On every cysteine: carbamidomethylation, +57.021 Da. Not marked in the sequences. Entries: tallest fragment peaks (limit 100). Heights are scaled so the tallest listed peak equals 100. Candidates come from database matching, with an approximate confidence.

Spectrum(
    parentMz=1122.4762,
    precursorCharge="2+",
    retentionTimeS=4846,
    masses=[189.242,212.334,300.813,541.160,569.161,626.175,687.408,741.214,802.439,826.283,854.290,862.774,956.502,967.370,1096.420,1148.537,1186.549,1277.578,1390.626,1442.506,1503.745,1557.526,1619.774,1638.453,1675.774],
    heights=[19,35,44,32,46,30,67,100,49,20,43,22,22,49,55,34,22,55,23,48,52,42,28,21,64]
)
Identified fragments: b6 at 741.214, y6 at 687.408, y15 at 1675.774, y11 at 1277.578, b9 at 1096.420, y13 at 1503.745, b8 at 967.370, y7 at 802.439, b12 at 1442.506, b4 at 569.161, b7 at 854.290, b13 at 1557.526, y10 at 1148.537, a4 at 541.160, b5 at 626.175
Sequence: [Glu->pyro-Glu]-ECCHGDLLECADDRAELAK, probability 40%
Measured neutral mass: 2242.938 Da

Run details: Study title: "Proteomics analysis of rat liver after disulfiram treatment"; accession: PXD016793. Sample organism: Rattus norvegicus. Liver homogenized in sodium deoxycholate buffer, reduced/alkylated (TCEP, chloroacetamide), trypsin digested, SDB-RPS StageTip cleanup; nanoLC C18 120 min gradient, Q Exactive HF-X DDA top20 HCD positive mode; MaxQuant LFQ. Experimental condition: strain: Sprague-Dawley; material: liver; treatment: none (standard diet alone); dose: 0 mg/kg body weight; medium: standard diet; time: 12 weeks. The proteins had been digested by trypsin. Fragmentation was carried out by HCD.